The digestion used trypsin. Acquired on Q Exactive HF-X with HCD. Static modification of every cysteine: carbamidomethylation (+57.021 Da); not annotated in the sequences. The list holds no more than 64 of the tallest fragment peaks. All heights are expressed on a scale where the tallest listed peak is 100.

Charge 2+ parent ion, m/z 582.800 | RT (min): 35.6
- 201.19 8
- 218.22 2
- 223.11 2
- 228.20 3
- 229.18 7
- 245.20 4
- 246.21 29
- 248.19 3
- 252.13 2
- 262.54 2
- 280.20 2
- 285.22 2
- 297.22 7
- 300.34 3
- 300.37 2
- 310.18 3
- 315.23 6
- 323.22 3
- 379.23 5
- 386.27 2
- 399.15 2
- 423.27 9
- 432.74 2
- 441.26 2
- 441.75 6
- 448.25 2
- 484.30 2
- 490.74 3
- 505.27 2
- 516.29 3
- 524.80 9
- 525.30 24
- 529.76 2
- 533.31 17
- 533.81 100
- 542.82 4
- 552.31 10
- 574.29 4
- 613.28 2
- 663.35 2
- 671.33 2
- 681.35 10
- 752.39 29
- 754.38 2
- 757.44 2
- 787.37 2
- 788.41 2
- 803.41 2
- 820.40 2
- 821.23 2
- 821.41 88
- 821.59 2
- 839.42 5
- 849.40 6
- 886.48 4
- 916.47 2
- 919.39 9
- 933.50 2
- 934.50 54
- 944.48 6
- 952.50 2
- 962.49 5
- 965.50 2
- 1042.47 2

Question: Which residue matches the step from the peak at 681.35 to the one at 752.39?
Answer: Here the gap is 71.04, a match for alanine (A) with its residue mass of 71.04.

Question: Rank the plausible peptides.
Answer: {"K(+4.03)LS(+79.97)AEELER(+6.02)": "very strong"}

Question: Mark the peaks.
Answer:
mz,ion
533.81,precursor-H3PO4++
821.41,y7-H3PO4
934.50,y8-H3PO4
246.21,b2
752.39,y6
681.35,y5
552.31,y4
919.39,y7
423.27,y3
229.18,b2-NH3
315.23,b3-H3PO4
886.48,b8-H3PO4
228.20,b2-H2O
310.18,y2
663.35,y5-H2O
757.44,b7-H3PO4
218.22,a2
613.28,b5
386.27,b4-H3PO4

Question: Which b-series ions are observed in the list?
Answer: b2 and b5.